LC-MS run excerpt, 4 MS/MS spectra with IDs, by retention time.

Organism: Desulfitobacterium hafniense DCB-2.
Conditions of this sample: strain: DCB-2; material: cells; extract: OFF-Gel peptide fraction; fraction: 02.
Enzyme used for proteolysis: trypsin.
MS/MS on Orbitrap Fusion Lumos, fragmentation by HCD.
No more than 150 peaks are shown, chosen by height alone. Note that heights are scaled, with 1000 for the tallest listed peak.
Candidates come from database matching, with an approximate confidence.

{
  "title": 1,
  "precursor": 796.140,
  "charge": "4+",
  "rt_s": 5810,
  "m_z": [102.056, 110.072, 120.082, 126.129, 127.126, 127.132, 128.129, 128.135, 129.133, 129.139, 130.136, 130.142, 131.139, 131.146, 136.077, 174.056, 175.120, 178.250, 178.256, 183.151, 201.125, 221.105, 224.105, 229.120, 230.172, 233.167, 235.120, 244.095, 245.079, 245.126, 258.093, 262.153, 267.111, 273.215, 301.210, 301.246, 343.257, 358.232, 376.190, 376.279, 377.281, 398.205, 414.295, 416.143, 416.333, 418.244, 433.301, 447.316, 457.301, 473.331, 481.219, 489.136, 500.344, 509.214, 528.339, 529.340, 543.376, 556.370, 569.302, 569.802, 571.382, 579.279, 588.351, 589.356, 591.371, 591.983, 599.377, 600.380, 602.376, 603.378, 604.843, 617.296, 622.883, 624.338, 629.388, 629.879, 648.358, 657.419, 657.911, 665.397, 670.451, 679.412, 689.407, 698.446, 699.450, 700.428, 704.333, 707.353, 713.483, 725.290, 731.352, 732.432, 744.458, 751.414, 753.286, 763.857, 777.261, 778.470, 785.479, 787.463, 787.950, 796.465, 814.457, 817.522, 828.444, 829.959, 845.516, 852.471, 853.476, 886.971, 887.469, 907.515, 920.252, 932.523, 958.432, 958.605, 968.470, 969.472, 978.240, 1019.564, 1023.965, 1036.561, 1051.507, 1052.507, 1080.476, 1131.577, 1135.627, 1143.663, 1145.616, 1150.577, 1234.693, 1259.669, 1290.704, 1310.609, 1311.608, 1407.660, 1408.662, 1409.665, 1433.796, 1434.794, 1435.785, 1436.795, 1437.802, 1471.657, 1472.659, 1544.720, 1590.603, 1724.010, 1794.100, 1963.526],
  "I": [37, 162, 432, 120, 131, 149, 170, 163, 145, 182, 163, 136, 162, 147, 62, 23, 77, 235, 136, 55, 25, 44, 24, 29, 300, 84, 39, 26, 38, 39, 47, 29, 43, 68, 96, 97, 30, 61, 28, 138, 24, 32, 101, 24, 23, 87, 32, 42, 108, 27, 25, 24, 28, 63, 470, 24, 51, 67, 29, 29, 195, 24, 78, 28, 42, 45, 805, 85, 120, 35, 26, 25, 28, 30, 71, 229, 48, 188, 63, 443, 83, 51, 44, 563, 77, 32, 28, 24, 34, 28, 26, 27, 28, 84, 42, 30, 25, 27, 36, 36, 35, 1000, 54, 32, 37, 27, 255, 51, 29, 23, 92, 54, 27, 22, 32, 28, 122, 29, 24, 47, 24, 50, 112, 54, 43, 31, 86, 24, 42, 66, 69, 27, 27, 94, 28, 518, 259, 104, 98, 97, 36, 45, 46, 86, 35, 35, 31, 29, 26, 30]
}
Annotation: 102.056 = imm E, 110.072 = imm H, 120.082 = imm F, 126.129 = reporter, 127.126 = reporter, 127.132 = reporter, 128.129 = reporter, 128.135 = reporter, 129.133 = reporter, 129.139 = reporter, 130.136 = reporter, 130.142 = reporter, 131.139 = reporter, 131.146 = reporter, 136.077 = imm Y, 175.120 = y1, 230.172 = intact tag, 245.126 = y2-17, 262.153 = y2, 273.215 = a1, 301.210 = b1, 376.190 = internal FLD, 414.295 = b2, 416.143 = internal DENG, 418.244 = y4, 500.344 = a3, 528.339 = b3, 529.340 = b3 M+1, 571.382 = a4, 588.351 = y6, 589.356 = y6 M+1, 599.377 = b4, 600.380 = b4 M+1, 670.451 = a5, 698.446 = b5, 699.450 = b5 M+1, 751.414 = y7, 817.522 = a6, 845.516 = b6, 958.605 = b7, 968.470 = y9, 969.472 = y9 M+1, 1051.507 = y10-64, 1052.507 = y10-64 M+1, 1150.577 = y11-64, 1310.609 = y12-64, 1311.608 = y12-64 M+1, 1407.660 = y13-64, 1408.662 = y13-64 M+1, 1409.665 = y13-64 M+2, 1471.657 = y13, 1472.659 = y13 M+1, 1544.720 = y14-64
Assignment: (+229.16)-ALNAVFLDENGAEHPC(+57.02)VM(+15.99)GC(+57.02)YGIGVSR
Match probability: 99%
Alternative assignments: none
Bond coverage: 14 of 26; Organism: Desulfitobacterium hafniense; Neutral mass: 3180.531 Da; Order not fixed by the main ion series: D8-H14, P15-M18, G19-C20, G22-I23, G24-V25

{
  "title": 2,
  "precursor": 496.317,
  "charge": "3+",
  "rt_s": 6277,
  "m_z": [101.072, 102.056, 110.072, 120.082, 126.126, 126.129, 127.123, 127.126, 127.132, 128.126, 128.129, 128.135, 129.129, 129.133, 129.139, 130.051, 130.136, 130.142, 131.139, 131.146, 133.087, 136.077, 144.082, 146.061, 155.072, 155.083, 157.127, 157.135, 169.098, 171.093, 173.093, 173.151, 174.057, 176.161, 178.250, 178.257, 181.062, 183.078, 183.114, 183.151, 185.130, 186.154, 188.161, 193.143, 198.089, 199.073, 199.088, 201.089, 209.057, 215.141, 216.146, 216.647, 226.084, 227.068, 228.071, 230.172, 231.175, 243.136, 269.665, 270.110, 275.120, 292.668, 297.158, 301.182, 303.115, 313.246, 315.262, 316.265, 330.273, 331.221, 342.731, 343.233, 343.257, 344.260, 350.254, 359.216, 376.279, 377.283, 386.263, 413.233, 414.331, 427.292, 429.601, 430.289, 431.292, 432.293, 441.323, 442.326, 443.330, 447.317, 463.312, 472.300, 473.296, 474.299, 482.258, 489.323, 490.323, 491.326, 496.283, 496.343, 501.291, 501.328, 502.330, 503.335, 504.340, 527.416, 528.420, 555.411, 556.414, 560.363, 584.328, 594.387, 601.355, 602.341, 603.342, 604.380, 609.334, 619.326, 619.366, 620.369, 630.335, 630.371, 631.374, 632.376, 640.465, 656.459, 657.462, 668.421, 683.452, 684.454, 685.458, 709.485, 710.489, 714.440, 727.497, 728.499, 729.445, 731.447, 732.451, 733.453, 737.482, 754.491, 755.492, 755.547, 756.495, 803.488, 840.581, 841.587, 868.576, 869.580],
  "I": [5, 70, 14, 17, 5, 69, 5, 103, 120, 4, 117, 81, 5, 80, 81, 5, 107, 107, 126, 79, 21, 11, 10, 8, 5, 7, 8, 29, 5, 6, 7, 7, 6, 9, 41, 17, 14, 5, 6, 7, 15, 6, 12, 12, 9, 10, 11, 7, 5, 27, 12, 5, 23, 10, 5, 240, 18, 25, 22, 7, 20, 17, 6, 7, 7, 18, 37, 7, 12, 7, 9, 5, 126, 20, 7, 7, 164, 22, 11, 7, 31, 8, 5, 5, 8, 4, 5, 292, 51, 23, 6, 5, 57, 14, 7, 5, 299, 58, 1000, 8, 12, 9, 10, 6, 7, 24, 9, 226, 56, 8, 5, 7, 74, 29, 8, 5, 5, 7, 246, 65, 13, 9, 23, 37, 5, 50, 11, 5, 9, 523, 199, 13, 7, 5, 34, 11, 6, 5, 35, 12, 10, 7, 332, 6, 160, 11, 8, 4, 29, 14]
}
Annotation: 102.056 = imm E, 126.126 = reporter, 126.129 = reporter, 127.123 = reporter, 127.126 = reporter, 127.132 = reporter, 128.126 = reporter, 128.129 = reporter, 128.135 = reporter, 129.129 = reporter, 129.133 = reporter, 129.139 = reporter, 130.136 = reporter, 130.142 = reporter, 131.139 = reporter, 131.146 = reporter, 157.135 = internal AL-28, 173.093 = internal EA-28, 183.078 = internal EA-18, 185.130 = internal AL, 201.089 = internal EA, 215.141 = internal IE-28, 230.172 = intact tag, 231.175 = intact tag M+1, 243.136 = internal IE, 301.182 = y3-18^2, 315.262 = a1, 316.265 = a1 M+1, 343.257 = b1, 344.260 = b1 M+1, 376.279 = y1, 377.283 = y1 M+1, 414.331 = a2, 442.326 = b2, 443.330 = b2 M+1, 473.296 = y2-17, 474.299 = y2-17 M+1, 490.323 = y2, 491.326 = y2 M+1, 527.416 = a3, 528.420 = a3 M+1, 555.411 = b3, 556.414 = b3 M+1, 601.355 = y3-18, 602.341 = y3-17, 603.342 = y3-17 M+1, 619.366 = y3, 620.369 = y3 M+1, 656.459 = a4, 657.462 = a4 M+1, 684.454 = b4, 685.458 = b4 M+1, 714.440 = y4-18, 727.497 = a5, 728.499 = a5 M+1, 732.451 = y4, 733.453 = y4 M+1, 737.482 = b5-18, 755.492 = b5, 756.495 = b5 M+1, 803.488 = y5, 840.581 = a6, 841.587 = a6 M+1, 868.576 = b6, 869.580 = b6 M+1
Assignment: (+229.16)-LVIEALENK(+229.16)
Match probability: 99%
Alternative assignments: none
Bond coverage: 8 of 8; Organism: Desulfitobacterium hafniense; Neutral mass: 1485.929 Da; Order not fixed by the main ion series: none

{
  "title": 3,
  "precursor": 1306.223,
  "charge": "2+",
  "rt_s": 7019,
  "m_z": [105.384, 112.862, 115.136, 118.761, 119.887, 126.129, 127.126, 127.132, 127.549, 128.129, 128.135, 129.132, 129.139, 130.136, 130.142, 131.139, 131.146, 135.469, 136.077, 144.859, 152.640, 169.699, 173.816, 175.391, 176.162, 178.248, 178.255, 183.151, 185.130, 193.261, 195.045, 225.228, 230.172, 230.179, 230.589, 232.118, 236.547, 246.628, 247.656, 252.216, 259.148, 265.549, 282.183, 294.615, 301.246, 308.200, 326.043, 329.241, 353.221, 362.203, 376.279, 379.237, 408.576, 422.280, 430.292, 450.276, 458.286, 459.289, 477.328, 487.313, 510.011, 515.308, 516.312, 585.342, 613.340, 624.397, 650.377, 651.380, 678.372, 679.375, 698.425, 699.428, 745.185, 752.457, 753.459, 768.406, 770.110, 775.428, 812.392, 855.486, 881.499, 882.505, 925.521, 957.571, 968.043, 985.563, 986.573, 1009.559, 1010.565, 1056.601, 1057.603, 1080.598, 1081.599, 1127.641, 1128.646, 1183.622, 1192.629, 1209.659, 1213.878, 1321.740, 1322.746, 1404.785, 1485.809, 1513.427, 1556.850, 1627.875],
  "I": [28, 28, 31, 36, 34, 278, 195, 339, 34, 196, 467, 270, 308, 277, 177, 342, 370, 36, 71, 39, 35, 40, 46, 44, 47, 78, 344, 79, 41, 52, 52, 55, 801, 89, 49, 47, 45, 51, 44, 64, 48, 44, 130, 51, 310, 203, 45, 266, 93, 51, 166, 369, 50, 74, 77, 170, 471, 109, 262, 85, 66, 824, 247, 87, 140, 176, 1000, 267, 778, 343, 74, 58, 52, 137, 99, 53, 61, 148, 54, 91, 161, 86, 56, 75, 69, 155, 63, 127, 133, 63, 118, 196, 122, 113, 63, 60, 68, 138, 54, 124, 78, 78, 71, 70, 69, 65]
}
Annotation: 126.129 = reporter, 127.126 = reporter, 127.132 = reporter, 128.129 = reporter, 128.135 = reporter, 129.132 = reporter, 129.139 = reporter, 130.136 = reporter, 130.142 = reporter, 131.139 = reporter, 131.146 = reporter, 136.077 = imm Y, 185.130 = internal IA, 230.172 = intact tag, 282.183 = internal PIA, 301.246 = a1, 308.200 = internal PPI, 329.241 = b1, 353.221 = internal PIAA, 376.279 = y1, 379.237 = internal PPIA, 430.292 = a2, 450.276 = internal PPIAA, 458.286 = b2, 459.289 = b2 M+1, 477.328 = y2, 487.313 = a3, 515.308 = b3, 516.312 = b3 M+1, 613.340 = internal PPIAAY, 624.397 = y3, 650.377 = a4, 651.380 = a4 M+1, 678.372 = b4, 679.375 = b4 M+1, 752.457 = y4, 753.459 = y4 M+1, 775.428 = b5, 881.499 = y5, 882.505 = y5 M+1, 957.571 = a7, 985.563 = b7, 986.573 = b7 M+1, 1009.559 = y6, 1010.565 = y6 M+1, 1056.601 = b8, 1080.598 = y7, 1081.599 = y7 M+1, 1127.641 = b9, 1128.646 = b9 M+1, 1321.740 = y9, 1322.746 = y9 M+1
Assignment: (+229.16)-VEGYPPIAAYLQAQEQFTK(+229.16)
Match probability: 99%
Alternative assignments: none
Bond coverage: 16 of 18; Organism: Desulfitobacterium hafniense; Neutral mass: 2610.431 Da; Order not fixed by the main ion series: P6-I7, L11-Q12

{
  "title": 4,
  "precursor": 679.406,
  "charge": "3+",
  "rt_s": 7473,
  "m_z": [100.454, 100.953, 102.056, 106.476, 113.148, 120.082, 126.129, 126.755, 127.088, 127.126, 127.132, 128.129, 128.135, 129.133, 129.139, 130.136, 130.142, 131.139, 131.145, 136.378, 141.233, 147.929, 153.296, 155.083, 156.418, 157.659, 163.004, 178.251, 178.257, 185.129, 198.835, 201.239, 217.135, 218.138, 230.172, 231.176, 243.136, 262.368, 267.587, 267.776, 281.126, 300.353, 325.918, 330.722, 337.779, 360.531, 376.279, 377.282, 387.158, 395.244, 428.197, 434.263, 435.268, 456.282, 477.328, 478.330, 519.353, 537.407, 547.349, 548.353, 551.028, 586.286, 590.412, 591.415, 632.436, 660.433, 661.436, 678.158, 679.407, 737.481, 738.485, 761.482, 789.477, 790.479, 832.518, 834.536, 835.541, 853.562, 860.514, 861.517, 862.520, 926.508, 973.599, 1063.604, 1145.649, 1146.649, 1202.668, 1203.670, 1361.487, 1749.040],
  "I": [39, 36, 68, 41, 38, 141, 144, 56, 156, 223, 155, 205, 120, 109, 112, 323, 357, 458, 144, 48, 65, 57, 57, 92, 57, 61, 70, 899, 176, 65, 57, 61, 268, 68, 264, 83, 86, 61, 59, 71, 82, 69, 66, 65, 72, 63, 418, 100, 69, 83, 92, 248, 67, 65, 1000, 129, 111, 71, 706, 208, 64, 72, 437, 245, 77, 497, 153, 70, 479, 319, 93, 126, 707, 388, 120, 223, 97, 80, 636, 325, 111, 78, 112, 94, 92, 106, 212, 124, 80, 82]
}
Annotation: 102.056 = imm E, 120.082 = imm F, 126.129 = reporter, 127.088 = internal GP-28, 127.126 = reporter, 127.132 = reporter, 128.129 = reporter, 128.135 = reporter, 129.133 = reporter, 129.139 = reporter, 130.136 = reporter, 130.142 = reporter, 131.139 = reporter, 131.145 = reporter, 155.083 = internal GP, 185.129 = internal AL, 230.172 = intact tag, 231.176 = intact tag M+1, 243.136 = internal LE, 376.279 = y1, 377.282 = y1 M+1, 434.263 = b2, 435.268 = b2 M+1, 477.328 = y2, 478.330 = y2 M+1, 519.353 = a3, 547.349 = b3, 548.353 = b3 M+1, 590.412 = y3, 591.415 = y3 M+1, 632.436 = a4, 660.433 = b4, 661.436 = b4 M+1, 679.407 = parent^3, 737.481 = y4, 738.485 = y4 M+1, 761.482 = a5, 789.477 = b5, 790.479 = b5 M+1, 832.518 = a6, 834.536 = y5, 835.541 = y5 M+1, 860.514 = b6, 861.517 = b6 M+1, 862.520 = b6 M+2, 973.599 = b7, 1063.604 = y8, 1145.649 = b9, 1146.649 = b9 M+1, 1202.668 = b10, 1203.670 = b10 M+1
Assignment: (+229.16)-GFILEALGDGPFLTK(+229.16)
Match probability: 99%
Alternative assignments: none
Bond coverage: 12 of 14; Organism: Desulfitobacterium hafniense; Neutral mass: 2035.196 Da; Order not fixed by the main ion series: G1-F2, G8-D9